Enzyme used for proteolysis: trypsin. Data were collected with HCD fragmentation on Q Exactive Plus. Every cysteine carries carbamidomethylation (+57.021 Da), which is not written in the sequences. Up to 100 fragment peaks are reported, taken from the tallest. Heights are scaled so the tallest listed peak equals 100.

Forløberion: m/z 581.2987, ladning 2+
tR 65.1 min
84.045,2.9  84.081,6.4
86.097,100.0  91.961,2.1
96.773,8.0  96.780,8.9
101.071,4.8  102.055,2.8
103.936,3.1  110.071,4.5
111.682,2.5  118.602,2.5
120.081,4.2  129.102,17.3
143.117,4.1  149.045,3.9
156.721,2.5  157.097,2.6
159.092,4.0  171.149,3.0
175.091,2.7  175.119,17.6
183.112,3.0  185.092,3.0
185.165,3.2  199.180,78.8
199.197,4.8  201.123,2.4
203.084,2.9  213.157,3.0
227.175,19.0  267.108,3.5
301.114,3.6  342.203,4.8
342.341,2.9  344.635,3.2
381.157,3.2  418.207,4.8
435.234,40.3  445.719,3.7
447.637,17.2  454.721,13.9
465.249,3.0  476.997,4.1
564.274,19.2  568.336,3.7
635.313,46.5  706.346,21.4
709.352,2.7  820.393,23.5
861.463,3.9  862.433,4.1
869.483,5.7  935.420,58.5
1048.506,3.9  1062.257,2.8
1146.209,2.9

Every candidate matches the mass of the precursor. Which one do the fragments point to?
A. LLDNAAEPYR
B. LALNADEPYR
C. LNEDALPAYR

The peptide is LLDNAAEPYR (A).

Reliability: 99%
Fragment matches: immonium E-H2O 84.045 | immonium L/I 86.097 | immonium E 102.055 | y1 175.119 | a2 199.180 | b2 227.175 | internal DNA 301.114 | b3 342.203 | y3-NH3 418.207 | y3 435.234 | y4 564.274 | y5 635.313 | y6 706.346 | b7-H2O 709.352 | y7 820.393 | y8 935.420 | y9 1048.506